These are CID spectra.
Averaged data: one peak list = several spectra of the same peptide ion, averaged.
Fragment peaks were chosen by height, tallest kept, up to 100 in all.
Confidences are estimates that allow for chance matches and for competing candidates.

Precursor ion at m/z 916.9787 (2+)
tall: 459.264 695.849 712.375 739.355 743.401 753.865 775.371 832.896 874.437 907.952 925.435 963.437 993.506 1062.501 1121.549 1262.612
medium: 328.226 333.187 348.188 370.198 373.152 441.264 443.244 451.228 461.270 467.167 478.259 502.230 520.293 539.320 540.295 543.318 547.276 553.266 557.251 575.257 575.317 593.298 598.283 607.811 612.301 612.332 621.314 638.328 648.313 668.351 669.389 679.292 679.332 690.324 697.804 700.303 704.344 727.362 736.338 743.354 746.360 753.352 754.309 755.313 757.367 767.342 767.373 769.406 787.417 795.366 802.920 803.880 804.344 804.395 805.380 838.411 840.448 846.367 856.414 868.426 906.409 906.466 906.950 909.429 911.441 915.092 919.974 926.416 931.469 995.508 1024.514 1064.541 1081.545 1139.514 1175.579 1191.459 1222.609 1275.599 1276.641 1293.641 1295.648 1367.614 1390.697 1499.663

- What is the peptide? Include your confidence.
  LLTDPATGASYNAVGLGGR (confidence 99%)

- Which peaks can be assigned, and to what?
  328.23 b_3 | 443.24 b_4 | 459.26 y_5 | 540.30 b_5 | 612.33 y_7-NH3 | 638.33 y_14-H2O++ | 695.85 y_15++ | 712.38 b_7 | 743.40 y_8 | 753.35 y_16++ | 769.41 b_8 | 795.37 y_17-NH3++ | 803.88 y_17++ | 804.40 y_17++ 13C | 840.45 b_9 | 906.47 y_9 | 907.95 precursor-H2O++ | 909.43 b_10-H2O | 993.51 y_10 | 1064.54 y_11 | 1121.55 y_12 | 1222.61 y_13 | 1275.60 b_13 | 1276.64 y_14-NH3 | 1293.64 y_14 | 1390.70 y_15